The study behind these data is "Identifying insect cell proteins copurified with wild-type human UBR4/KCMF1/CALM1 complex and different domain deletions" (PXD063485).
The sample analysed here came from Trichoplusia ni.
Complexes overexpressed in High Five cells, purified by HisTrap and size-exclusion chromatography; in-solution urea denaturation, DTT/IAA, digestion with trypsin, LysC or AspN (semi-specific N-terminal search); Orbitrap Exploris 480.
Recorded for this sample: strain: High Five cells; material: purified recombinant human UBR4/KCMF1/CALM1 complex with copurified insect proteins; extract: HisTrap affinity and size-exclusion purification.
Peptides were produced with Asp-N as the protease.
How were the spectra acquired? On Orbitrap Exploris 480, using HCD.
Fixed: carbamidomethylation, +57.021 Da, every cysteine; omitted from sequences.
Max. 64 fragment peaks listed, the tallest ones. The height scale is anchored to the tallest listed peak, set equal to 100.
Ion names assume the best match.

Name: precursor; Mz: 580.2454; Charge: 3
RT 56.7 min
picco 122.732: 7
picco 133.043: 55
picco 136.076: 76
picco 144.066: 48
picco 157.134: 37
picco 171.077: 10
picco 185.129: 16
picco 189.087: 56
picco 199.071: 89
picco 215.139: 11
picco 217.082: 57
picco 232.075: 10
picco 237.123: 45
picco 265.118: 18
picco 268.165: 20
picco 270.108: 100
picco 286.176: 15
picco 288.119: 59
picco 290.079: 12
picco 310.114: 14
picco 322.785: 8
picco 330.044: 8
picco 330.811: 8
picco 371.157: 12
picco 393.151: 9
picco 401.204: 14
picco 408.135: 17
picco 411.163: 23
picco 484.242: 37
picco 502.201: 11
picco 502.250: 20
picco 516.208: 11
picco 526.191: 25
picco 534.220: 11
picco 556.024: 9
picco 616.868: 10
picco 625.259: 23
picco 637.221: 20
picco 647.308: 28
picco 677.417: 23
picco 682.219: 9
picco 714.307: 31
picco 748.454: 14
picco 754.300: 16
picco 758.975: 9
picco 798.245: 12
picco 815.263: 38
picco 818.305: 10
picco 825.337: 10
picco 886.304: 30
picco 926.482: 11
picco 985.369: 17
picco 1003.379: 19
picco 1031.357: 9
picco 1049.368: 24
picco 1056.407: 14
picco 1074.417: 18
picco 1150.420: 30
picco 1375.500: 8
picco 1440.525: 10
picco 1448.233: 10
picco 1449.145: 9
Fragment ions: 133.04 -> imm(C(cam)); 136.08 -> imm(Y); 157.13 -> int AL-CO; 185.13 -> int AL; 189.09 -> a2; 199.07 -> b2-H2O; 215.14 -> int LT; 217.08 -> b2; 232.08 -> int AC; 237.12 -> int TY-CO; 265.12 -> int TY; 268.17 -> int TAL-H2O; 270.11 -> b3-H2O; 286.18 -> int TAL; 288.12 -> b3; 290.08 -> int CE; 310.11 -> int N(deam)GH; 401.20 -> b4; 411.16 -> int N(deam)GHT; 484.24 -> b5-H2O; 502.20 -> y9²⁺; 502.25 -> b5; 647.31 -> b6-H2O; 714.31 -> y7; 825.34 -> b15²⁺; 985.37 -> y9-H2O; 1003.38 -> y9; 1056.41 -> y10-H2O; 1074.42 -> y10
Putative peptide: DTALTYACEN(deam)GHTDVA [0.80]
Neutral mass: 1737.714 Da